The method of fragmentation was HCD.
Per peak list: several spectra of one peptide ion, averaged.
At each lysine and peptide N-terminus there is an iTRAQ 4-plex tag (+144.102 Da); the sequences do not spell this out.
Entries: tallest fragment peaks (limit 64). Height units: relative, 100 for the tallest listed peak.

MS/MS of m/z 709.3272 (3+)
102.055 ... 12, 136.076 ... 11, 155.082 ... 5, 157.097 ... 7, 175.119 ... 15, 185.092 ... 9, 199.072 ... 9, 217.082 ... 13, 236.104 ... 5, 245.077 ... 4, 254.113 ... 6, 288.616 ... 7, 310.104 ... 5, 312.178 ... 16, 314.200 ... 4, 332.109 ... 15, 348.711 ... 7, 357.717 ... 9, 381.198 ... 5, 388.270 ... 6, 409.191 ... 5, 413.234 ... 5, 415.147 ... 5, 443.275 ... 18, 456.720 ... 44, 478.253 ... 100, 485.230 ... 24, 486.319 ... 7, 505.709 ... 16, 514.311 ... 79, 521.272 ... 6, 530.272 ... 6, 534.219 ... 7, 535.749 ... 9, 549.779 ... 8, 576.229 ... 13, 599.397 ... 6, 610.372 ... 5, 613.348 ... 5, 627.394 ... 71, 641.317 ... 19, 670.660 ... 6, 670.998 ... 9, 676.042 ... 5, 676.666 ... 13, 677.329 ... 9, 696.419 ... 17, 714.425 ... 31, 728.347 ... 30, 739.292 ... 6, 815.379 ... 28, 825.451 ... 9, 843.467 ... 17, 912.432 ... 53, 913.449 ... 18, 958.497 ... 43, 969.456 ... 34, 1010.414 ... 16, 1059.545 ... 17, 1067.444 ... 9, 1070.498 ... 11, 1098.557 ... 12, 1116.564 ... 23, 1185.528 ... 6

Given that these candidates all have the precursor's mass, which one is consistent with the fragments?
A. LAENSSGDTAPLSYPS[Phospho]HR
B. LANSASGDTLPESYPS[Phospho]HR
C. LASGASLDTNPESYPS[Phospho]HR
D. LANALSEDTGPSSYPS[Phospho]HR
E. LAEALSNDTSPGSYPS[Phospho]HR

Select D (LANALSEDTGPSSYPS[Phospho]HR).

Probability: 99%
Peaks accounted for:
- 175.12: y1+ +R
- 312.18: y2+ +H
- 576.23: y4+ +PS[Phospho]
- 288.62: y4++
- 739.29: y5+ +Y
- 1010.41: y8+ +PSS
- 505.71: y8++
- 534.22: y9++ +G
- 443.28: b3+ +LAN
- 514.31: b4+ +A
- 627.39: b5+ +L
- 714.43: b6+ +S
- 843.47: b7+ +E
- 958.50: b8+ +D
- 1059.55: b9+ +T
- 1116.56: b10+ +G
- 381.20: y3-H3PO4+
- 478.25: y4-H3PO4+
- 641.32: y5-H3PO4+
- 728.35: y6-H3PO4+
- 815.38: y7-H3PO4+
- 912.43: y8-H3PO4+
- 456.72: y8-H3PO4++
- 969.46: y9-H3PO4+
- 485.23: y9-H3PO4++
- 1070.50: y10-H3PO4+
- 535.75: y10-H3PO4++
- 1185.53: y11-H3PO4+
- 610.37: b5-NH3+
- 696.42: b6-H2O+
- 1098.56: b10-H2O+
- 486.32: a4+
- 599.40: a5+
- 676.67: precursor-H3PO4+++
- 155.08: int GP
- 157.10: int PS-CO
- 185.09: int PS
- 199.07: int SE-H2O
- 217.08: int SE
- 245.08: int ED
- 332.11: int SED
- 102.06: imm E
- 136.08: imm Y
- 913.45: y8-H3PO4+ isotope